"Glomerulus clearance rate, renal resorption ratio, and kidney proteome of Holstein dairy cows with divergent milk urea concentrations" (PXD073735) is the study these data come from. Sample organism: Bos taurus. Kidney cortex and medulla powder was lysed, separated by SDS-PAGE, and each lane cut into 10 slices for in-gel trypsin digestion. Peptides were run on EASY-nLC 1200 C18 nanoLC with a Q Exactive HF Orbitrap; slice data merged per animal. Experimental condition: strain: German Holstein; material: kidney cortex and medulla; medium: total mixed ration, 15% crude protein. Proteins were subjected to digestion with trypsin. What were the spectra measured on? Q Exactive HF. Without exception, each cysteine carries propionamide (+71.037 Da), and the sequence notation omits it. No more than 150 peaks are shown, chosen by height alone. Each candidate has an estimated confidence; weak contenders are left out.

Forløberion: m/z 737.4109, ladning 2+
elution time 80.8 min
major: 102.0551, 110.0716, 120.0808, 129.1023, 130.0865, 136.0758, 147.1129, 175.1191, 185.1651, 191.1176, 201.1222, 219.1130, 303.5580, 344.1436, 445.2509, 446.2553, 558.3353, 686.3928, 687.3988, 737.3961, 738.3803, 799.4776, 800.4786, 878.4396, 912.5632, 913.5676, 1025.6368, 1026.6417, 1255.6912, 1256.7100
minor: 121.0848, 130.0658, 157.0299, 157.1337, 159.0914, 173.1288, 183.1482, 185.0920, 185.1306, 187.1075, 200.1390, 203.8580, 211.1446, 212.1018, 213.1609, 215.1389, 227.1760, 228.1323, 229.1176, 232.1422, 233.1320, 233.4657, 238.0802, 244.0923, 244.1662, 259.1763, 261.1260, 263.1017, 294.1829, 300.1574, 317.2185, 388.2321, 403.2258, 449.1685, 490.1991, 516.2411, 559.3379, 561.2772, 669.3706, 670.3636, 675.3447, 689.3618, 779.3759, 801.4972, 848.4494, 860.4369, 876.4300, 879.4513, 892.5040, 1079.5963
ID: AFN[Deamidated]DLLLQLGGVGR
ID confidence: 95%
PTMs: deamidation on N3 | Calculated monoisotopic mass: 1472.7987 Da | Precursor error: +5.8 ppm | Backbone bonds with an ion: 10 of 13 | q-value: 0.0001 | Observed mass: 1472.807 Da
Fragment ions: 175.1191 y(1) | 232.1422 y(2) | 388.2321 y(4) | 445.2509 y(5) | 558.3353 y(6) | 686.3928 y(7) | 799.4776 y(8) | 912.5632 y(9) | 1025.6368 y(10) | 1255.6912 y(12) | 219.1130 b(2) | 449.1685 b(4) | 675.3447 b(6) | 669.3706 y(7)-NH3 | 191.1176 a(2) | 201.1222 int. DL-CO | 227.1760 int. LL | 228.1323 int. LGG | 229.1176 int. DL | 263.1017 int. FN[Deamidated] | 344.1436 int. N[Deamidated]DL | 120.0808 F immonium | 121.0848 F immonium M+1 | 446.2553 y(5) M+1 | 559.3379 y(6) M+1 | 687.3988 y(7) M+1 | 800.4786 y(8) M+1 | 913.5676 y(9) M+1 | 1026.6417 y(10) M+1